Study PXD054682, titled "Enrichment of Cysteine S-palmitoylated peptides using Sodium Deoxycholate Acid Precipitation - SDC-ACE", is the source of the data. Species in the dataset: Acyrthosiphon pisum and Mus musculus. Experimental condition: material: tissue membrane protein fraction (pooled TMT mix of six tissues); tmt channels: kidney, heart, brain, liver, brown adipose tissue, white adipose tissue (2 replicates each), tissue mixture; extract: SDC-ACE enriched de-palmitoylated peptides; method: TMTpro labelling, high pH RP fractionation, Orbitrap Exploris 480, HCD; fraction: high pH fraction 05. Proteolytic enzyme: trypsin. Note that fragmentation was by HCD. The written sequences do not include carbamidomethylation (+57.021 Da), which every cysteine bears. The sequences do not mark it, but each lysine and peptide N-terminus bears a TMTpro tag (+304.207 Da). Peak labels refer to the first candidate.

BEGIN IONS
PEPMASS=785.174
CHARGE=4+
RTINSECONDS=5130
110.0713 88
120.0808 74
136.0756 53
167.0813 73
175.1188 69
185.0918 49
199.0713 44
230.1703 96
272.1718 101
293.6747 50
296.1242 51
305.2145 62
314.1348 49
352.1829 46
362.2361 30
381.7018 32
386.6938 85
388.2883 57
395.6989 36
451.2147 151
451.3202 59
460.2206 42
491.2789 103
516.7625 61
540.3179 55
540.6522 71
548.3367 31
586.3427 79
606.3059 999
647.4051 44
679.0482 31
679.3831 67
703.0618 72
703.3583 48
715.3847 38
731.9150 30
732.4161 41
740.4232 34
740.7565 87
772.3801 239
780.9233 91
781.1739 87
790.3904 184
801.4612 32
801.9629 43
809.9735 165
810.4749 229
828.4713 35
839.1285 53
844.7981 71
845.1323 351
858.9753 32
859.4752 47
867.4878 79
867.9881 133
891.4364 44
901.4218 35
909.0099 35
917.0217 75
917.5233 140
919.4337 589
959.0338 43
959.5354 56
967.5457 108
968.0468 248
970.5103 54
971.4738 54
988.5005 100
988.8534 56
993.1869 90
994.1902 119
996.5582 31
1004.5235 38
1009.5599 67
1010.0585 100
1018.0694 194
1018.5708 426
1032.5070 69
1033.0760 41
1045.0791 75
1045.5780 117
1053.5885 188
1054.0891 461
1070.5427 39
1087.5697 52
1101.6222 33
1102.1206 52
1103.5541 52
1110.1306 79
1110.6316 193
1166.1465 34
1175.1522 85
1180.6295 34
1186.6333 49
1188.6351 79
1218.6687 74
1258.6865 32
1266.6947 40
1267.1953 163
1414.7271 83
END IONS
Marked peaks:
- 175.1188: y1
- 272.1718: y2
- 586.3427: y5
- 293.6747: y5++
- 715.3847: y6
- 828.4713: y7
- 988.5005: y8
- 1087.5697: y9
- 1186.6333: y10
- 809.9735: y11++
- 540.3179: y11+++
- 867.4878: y12++
- 917.0217: y13++
- 967.5457: y14++
- 1018.0694: y15++
- 679.0482: y15+++
- 1053.5885: y16++
- 1110.1306: y17++
- 740.4232: y17+++
- 1266.6947: y20++
- 844.7981: y20+++
- 362.2361: b1
- 491.2789: b2
- 606.3059: b3
- 703.3583: b4
- 790.3904: b5
- 919.4337: b6
- 1103.5541: b8
- 971.4738: y8-NH3
- 1070.5427: y9-NH3
- 801.4612: y11-NH3++
- 858.9753: y12-NH3++
- 959.0338: y14-NH3++
- 1009.5599: y15-NH3++
- 1045.0791: y16-NH3++
- 1101.6222: y17-NH3++
- 1166.1465: y18-NH3++
- 772.3801: b5-H2O
- 901.4218: b6-H2O
- 891.4364: a6
- 780.9233: precursor-NH3++++
- 167.0813: int(PS-H2O)
- 185.0918: int(PS)
- 296.1242: int(PSE-H2O)
- 314.1348: int(PSE)
- 548.3367: int(DK)
- 647.4051: int(VDK)
- 305.2145: intact tag
- 540.6522: y11+++ M+1
- 679.3831: y15+++ M+1
- 740.7565: y17+++ M+1
- 781.1739: precursor-NH3++++ M+1
- 801.9629: y11-NH3++ M+1
- 810.4749: y11++ M+1
- 859.4752: y12-NH3++ M+1
- 867.9881: y12++ M+1
- 917.5233: y13++ M+1
- 959.5354: y14-NH3++ M+1
- 968.0468: y14++ M+1
- 1010.0585: y15-NH3++ M+1
- 1018.5708: y15++ M+1
- 1045.5780: y16-NH3++ M+1
- 1054.0891: y16++ M+1
- 1102.1206: y17-NH3++ M+1
- 1110.6316: y17++ M+1
Peptide: GEDPSELATTVDKVVCLESARPR
Certainty: firm, 99%
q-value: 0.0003; Protein match: LEM domain-containing protein 2 (Lemd2, Q6DVA0); Position in protein: 348-370; Protein's organism: Mus musculus; Order taken from the database: S19-R21